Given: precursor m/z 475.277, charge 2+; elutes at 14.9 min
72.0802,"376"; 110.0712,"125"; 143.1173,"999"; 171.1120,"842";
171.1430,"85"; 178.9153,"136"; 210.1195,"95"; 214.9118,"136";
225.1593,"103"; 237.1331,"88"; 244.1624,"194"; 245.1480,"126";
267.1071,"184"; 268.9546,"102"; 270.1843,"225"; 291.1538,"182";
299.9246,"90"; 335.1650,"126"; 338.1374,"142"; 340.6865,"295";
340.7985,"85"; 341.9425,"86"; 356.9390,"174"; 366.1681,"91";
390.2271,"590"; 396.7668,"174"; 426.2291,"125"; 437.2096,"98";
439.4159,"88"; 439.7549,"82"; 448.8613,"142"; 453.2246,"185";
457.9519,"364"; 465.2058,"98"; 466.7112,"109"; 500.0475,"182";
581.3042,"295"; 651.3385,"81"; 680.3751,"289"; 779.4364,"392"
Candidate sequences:
#1 AVVVHEAPK (confidence 99%)
Elemental formula: C43H72N12O12 | Calculated mass: 948.5393 Da | Matched intensity: 64% | Protein: 2-oxoisovalerate dehydrogenase (pdhB1, I3R8Q7) | Residues: 259-267 | Organism: Haloferax mediterranei | Observed mass: 948.539 Da
Ions assigned: y2 at 244.1624, y5 at 581.3042, y5^2+ at 291.1538, y6 at 680.3751, y6^2+ at 340.6865, y7 at 779.4364, y7^2+ at 390.2271, y8^2+ at 439.7549, b2 at 171.1120, b3 at 270.1843, y4-18 at 426.2291, a2 at 143.1173, VH internal at 237.1331, HE internal at 267.1071, VHEA internal at 437.2096, imm V at 72.0802, imm H at 110.0712

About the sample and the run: Derived from Haloferax mediterranei ATCC 33500. The sample: strain: R-4 (ATCC 33500); material: membrane fraction (detergent micelles); genotype: wild type; treatment: anaerobic with 50 mM nitrate (denitrifying); time: 6 days anaerobic incubation; medium: 20% salt water with 0.5% yeast extract; extract: Triton X-100 solubilised membrane proteins; method: reversed-phase peptide LC, positive ESI QTOF, Auto MS/MS. Peptides were generated by digestion with trypsin. Method used for fragmentation: CID.